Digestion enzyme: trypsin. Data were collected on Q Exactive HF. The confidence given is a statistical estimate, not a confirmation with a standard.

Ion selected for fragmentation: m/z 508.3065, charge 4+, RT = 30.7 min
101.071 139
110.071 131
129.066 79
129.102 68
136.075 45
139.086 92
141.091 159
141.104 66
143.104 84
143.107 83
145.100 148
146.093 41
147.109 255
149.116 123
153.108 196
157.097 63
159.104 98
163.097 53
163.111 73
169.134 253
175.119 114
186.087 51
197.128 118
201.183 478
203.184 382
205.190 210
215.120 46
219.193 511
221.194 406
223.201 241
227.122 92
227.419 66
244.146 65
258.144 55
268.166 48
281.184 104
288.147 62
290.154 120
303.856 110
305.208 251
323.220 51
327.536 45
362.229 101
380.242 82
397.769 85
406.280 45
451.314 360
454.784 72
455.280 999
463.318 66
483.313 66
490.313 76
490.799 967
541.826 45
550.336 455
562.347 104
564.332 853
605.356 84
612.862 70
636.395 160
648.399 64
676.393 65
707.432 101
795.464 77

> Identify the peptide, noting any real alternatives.
  (itraq8)-GK(itraq8)DAFPVAGQK(itraq8) (confidence 0.99)

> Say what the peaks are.
451.314 y1, 636.395 y3, 707.432 y4, 362.229 b1, 397.769 b2++, 455.280 b3++, 490.799 b4++, 564.332 b5++, 612.862 b6++, 562.347 y2-NH3, 268.166 int PVA, 101.071 imm(Q), 305.208 intact tag